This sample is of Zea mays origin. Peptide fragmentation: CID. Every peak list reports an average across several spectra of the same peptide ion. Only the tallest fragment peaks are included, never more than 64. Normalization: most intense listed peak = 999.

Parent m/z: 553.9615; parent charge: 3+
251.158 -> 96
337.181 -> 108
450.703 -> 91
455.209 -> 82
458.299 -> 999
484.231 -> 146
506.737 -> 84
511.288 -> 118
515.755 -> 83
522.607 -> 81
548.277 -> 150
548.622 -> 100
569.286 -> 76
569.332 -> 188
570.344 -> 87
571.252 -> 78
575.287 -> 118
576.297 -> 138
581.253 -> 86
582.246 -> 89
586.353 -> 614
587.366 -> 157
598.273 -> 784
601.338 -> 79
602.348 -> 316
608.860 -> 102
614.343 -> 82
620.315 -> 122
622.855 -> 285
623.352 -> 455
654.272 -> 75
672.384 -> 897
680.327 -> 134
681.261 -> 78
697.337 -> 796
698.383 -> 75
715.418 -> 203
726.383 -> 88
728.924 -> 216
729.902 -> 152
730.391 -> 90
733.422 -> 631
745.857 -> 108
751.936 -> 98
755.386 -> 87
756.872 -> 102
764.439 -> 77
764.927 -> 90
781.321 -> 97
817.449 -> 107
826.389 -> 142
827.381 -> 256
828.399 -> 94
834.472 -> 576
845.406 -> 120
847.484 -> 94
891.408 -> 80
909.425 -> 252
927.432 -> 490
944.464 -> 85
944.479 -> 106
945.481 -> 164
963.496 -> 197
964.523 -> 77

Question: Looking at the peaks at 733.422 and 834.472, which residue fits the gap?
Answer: Gap 101.050: threonine (T), residue mass 101.048.

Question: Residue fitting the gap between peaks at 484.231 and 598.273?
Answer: The distance between the peaks is 114.042, which fits the residue mass of asparagine (N), 114.043.

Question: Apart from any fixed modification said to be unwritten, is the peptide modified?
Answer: Negative.

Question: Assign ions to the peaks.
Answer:
458.299 → y4
697.337 → b6
598.273 → b5
733.422 → y6
586.353 → y5
834.472 → y7
927.432 → b8
909.425 → b8-18
963.496 → y8
569.332 → y5-17
945.481 → y8-18
587.366 → y5 iso1
548.277 → precursor-17^3+
484.231 → b4
826.389 → b7
680.327 → b6-17
337.181 → b3-18
817.449 → y7-17
570.344 → y5-17 iso1
581.253 → b5-17
455.209 → b8-18^2+

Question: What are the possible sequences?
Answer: KPEENVETFQGLIR
Posterior probability: 99%

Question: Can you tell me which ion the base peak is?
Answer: At m/z 458.299 the ion is y4, which denotes the last 4 residues (GLIR), charge 1+.

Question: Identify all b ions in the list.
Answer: b4, b5, b6, b7 and b8.